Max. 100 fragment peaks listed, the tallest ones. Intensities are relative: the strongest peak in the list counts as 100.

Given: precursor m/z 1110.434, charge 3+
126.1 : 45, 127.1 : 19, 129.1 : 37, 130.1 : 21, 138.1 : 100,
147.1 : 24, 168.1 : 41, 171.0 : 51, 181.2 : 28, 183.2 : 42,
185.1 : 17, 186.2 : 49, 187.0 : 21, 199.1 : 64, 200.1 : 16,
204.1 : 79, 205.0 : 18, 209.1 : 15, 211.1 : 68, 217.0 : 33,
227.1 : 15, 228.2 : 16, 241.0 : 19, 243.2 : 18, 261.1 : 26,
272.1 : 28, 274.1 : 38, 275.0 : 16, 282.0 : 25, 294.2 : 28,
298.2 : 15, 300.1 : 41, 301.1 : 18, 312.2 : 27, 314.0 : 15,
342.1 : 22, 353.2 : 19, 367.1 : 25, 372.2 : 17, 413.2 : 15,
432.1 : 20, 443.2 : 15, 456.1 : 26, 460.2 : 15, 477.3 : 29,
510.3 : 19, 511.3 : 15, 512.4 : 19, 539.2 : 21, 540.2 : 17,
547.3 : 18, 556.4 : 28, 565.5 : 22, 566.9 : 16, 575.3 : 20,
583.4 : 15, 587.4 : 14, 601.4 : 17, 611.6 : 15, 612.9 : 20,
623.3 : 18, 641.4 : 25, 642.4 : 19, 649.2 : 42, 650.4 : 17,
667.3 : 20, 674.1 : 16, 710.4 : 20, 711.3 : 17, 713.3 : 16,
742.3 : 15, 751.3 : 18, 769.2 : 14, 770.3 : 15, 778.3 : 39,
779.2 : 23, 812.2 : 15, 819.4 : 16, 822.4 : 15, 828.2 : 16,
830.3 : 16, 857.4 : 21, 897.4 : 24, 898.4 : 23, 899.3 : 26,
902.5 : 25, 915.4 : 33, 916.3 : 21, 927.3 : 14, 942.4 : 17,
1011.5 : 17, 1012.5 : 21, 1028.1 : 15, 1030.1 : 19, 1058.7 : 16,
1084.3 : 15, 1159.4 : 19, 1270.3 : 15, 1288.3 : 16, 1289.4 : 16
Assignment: TPTPLMANDSTETS(ph)EAGEEEEDHEGDSENK 0.35; TPTPLMANDSTET(ph)SEAGEEEEDHEGDSENK 0.25; TPTPLMANDS(ph)TETSEAGEEEEDHEGDSENK 0.20; TPTPLMANDST(ph)ETSEAGEEEEDHEGDSENK 0.20
The doubt is over which residue is modified.
Protein: Synaptic vesicle membrane protein VAT-1 homolog-like (Vat1l, Q80TB8) | Position in protein: 381-410 | Observed mass: 3328.280 Da
Peaks accounted for (best match): 147.1 = y1 | 261.1 = y2 | 477.3 = y4 | 649.2 = y6 | 778.3 = y7 | 915.4 = y8 | 1159.4 = y10 | 902.5 = y16++ | 199.1 = b2 | 300.1 = b3 | 510.3 = b5 | 641.4 = b6 | 828.2 = b15++ | 129.1 = y1-H2O | 372.2 = y3-H2O | 460.2 = y4-NH3 | 623.3 = b6-H2O | 1011.5 = b10-NH3 | 171.0 = a2 | 272.1 = a3 | 897.4 = y8-H2O or y24+++ | 650.4 = y6 isotope | 779.2 = y7 isotope | 916.3 = y8 isotope

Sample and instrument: Taxonomy: Mus musculus. Mass spectrometer: Orbitrap Fusion Lumos. MS2 resolution: low (0.5 m/z tolerance).